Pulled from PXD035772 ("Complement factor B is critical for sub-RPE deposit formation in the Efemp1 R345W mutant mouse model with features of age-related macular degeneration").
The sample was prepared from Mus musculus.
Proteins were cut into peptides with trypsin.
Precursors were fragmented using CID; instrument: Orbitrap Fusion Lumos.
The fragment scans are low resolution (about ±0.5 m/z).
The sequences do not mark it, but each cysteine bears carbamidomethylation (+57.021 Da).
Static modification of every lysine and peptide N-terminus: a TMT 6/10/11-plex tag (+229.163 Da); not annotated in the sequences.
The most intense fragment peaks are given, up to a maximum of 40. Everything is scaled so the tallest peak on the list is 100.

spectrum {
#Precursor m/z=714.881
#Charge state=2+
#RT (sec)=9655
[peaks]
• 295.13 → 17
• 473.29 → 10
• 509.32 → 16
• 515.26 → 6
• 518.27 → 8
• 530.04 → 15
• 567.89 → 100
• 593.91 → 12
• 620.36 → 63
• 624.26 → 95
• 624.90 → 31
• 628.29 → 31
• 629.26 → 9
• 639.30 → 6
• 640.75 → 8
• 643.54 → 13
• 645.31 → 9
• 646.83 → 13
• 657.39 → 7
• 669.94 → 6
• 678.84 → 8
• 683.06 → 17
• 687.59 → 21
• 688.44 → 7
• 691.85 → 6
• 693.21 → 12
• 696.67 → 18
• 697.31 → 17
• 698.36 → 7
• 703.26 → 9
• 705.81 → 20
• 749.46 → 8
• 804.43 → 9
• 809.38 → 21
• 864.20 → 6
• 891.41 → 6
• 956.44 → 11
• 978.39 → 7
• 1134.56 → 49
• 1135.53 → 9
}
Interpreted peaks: 295.13 [y2] | 809.38 [y8] | 956.44 [y9] | 473.29 [b3] | 620.36 [b4] | 804.43 [b6] | 891.41 [b7] | 978.39 [b8] | 1134.56 [b10] | 705.81 [precursor-H2O++] | 1135.53 [b10 isotope]
Best match: TAAFPSSSGVLY 0.99
Molecular formula: C63[13C]4H102N13[15N]O20; Monoisotopic mass: 1427.7499 Da; Share of listed intensity explained: 30%; Cleavages seen: 6 of 11; Organism: Mus musculus